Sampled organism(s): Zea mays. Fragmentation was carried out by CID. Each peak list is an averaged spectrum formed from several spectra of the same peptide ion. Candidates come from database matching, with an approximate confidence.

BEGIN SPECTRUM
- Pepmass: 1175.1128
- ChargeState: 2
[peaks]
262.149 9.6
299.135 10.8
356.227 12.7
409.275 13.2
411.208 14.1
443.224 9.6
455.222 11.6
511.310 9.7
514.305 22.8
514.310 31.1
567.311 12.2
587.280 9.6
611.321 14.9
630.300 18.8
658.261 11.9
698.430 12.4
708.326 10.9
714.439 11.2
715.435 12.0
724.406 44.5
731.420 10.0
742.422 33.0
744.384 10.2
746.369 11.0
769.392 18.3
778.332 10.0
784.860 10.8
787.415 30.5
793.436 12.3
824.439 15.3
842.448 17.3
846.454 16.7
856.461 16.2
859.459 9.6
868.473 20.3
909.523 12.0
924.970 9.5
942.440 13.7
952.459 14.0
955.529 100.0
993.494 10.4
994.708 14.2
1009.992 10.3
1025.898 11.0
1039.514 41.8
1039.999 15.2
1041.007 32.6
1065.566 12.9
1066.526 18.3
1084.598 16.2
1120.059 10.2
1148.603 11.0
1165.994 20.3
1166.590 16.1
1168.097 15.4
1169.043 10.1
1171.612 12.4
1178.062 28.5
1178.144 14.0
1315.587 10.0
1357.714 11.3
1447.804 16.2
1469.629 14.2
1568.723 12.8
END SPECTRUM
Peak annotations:
731.420,y7
846.454,y8 +D
993.494,y9 +F
742.422,b7
856.461,b8 +N
955.529,b9 +V
952.459,y18-NH3++
1009.992,y19-NH3++
411.208,b4-H2O
611.321,b6-H2O
724.406,b7-H2O
1065.566,b10-H2O
1166.590,p-NH3++
Assignment: IISDISINVQSGEFDTEGLLAK - 0.90
Formula: C103H169N25O37
Monoisotopic mass: 2348.2111 Da
Explained intensity: 29%
Backbone bonds with an ion: 6 of 21